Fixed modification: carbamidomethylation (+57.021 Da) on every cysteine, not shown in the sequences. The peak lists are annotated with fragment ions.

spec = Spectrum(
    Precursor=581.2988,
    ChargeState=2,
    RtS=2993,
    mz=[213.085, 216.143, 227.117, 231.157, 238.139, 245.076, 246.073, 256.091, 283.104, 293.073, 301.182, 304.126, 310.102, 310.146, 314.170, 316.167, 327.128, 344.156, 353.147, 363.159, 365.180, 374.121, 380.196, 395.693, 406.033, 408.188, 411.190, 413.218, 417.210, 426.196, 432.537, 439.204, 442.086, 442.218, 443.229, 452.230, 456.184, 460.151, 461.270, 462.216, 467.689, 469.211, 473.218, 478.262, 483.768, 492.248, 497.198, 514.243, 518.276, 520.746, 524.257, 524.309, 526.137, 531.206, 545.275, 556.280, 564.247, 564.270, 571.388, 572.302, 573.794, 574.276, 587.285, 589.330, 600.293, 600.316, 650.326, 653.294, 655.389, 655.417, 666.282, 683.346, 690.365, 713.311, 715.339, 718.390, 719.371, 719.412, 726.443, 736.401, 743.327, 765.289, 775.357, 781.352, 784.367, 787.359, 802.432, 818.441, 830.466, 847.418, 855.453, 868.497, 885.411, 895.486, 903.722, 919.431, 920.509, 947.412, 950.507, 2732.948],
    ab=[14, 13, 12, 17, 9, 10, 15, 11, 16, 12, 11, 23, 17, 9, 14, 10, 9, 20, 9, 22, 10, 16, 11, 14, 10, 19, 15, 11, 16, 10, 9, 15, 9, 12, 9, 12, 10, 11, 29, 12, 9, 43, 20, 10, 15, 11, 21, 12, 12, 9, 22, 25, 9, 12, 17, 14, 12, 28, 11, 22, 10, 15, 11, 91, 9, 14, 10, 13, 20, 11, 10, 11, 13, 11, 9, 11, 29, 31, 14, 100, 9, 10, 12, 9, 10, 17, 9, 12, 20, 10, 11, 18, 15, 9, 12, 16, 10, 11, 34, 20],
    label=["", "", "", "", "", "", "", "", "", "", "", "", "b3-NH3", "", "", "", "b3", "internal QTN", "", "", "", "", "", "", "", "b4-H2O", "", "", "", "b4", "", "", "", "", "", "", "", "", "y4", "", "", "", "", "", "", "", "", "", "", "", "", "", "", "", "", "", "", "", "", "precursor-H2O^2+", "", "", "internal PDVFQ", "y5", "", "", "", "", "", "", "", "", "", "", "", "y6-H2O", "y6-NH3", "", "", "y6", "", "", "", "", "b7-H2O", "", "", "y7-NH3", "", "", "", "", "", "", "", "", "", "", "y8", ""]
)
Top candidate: NPDVFQTNVK - secure
PTMs: none | Chemical formula: C51H80N14O17 | Monoisotopic mass: 1160.5826 Da | Error: +0.4 ppm | Share of listed intensity explained: 27% | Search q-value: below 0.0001 | Observed mass: 1160.583 Da

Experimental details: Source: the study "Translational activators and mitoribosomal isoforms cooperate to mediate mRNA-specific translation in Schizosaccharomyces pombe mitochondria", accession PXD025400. Taxon: Schizosaccharomyces pombe 927. The sample: material: mitochondria; extract: anti-cMyc immunoprecipitate. Cleavage enzyme: trypsin. Acquisition was done on timsTOF Pro.